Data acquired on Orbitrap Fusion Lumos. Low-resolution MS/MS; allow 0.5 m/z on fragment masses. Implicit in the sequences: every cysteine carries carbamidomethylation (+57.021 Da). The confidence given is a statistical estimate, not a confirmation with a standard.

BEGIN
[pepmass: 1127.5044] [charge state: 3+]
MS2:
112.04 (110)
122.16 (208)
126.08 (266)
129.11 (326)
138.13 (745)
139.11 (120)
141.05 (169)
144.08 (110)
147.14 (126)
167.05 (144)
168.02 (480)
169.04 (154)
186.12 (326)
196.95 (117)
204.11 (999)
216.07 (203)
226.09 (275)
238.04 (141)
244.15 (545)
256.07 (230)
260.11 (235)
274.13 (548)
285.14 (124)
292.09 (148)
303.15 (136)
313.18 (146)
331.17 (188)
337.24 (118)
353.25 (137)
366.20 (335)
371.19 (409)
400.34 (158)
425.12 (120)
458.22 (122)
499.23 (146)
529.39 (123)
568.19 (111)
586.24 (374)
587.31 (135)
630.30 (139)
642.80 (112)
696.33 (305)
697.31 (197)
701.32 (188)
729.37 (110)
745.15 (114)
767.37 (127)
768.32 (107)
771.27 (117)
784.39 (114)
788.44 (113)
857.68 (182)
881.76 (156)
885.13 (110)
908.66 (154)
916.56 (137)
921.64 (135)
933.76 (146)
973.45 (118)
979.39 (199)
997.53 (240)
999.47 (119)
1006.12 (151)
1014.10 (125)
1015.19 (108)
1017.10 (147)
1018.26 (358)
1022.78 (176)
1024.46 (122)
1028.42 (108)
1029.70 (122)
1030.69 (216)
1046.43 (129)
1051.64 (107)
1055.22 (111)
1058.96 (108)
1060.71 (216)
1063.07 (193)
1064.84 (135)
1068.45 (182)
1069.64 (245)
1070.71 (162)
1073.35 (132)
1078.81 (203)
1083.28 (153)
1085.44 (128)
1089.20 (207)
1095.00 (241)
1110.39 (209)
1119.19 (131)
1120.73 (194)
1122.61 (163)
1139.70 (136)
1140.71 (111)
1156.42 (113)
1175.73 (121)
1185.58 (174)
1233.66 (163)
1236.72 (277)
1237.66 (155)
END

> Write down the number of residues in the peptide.
It has 35 residues.

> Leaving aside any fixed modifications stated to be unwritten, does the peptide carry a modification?
Yes, the peptide is modified: phosphorylation on T33.

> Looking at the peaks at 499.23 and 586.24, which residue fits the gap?
Difference 87.01, in line with serine (S) (residue mass 87.03).

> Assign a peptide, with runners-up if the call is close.
1) SDGAPASDSKPGSSEAAPSSKETPAATEAPSST[Phospho]PK | good, 85%
2) SDGAPASDSKPGSSEAAPSSKETPAATEAPS[Phospho]STPK | speculative, 10%
3) SDGAPASDSKPGSSEAAPSSKETPAATEAPSS[Phospho]TPK | speculative, 5%

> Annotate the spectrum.
244.15 y2
586.24 b7
129.11 y1-H2O
696.33 y6
1095.00 p-H3PO4^3
997.53 y9
260.11 b3
701.32 b8
331.17 b4
1068.45 y10
1022.78 b22^2
313.18 b4-H2O
499.23 b6
303.15 a4
587.31 b7 isotope
767.37 y7
147.14 y1
425.12 y3
885.13 y17^2 or b20-H2O^2

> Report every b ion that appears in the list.
b3, b4, b6, b7, b8 and b22.